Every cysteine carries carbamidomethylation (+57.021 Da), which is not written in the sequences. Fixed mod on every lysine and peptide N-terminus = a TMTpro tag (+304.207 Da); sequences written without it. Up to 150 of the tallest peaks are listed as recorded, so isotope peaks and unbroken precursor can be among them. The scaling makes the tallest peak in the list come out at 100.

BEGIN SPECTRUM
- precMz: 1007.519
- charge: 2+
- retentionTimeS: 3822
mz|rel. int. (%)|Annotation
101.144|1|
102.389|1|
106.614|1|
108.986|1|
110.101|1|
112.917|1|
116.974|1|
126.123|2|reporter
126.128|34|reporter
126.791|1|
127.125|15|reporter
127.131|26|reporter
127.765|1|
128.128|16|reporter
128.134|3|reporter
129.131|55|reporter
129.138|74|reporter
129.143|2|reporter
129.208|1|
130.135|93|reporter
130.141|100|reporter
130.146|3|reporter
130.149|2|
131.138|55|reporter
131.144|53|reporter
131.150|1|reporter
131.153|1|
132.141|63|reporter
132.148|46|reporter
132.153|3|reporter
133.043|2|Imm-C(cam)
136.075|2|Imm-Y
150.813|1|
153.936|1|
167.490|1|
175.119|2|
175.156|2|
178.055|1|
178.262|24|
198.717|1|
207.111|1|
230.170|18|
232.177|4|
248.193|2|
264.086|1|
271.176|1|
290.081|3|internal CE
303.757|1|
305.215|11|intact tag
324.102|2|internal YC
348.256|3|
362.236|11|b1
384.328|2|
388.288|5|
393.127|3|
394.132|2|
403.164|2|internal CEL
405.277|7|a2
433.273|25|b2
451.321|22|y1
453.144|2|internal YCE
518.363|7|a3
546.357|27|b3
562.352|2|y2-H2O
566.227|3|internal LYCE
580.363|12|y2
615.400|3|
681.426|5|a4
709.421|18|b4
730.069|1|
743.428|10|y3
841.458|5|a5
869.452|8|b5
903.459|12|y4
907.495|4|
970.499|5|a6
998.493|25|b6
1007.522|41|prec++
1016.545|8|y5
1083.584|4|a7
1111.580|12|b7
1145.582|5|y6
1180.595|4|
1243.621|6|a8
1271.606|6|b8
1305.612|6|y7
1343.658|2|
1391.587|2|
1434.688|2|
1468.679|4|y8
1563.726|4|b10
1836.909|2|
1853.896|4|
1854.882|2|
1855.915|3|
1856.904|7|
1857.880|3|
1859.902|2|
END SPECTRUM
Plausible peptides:
1. GALYCELCYEK | 99%
Calculated mass: 2013.0197 Da; Bond coverage: 10 of 10; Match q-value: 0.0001; Protein: PDZ and LIM domain protein 5 (Pdlim5, Q8CI51); Position in protein: 458-468; Taxon: Mus musculus; Order taken from the database: none

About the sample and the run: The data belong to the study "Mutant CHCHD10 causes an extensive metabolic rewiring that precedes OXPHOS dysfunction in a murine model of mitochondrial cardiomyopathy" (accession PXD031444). organism=Mus musculus. Sample details: material: heart. Digestion protease: trypsin. Acquisition details: instrument Orbitrap Fusion Lumos, fragmentation HCD.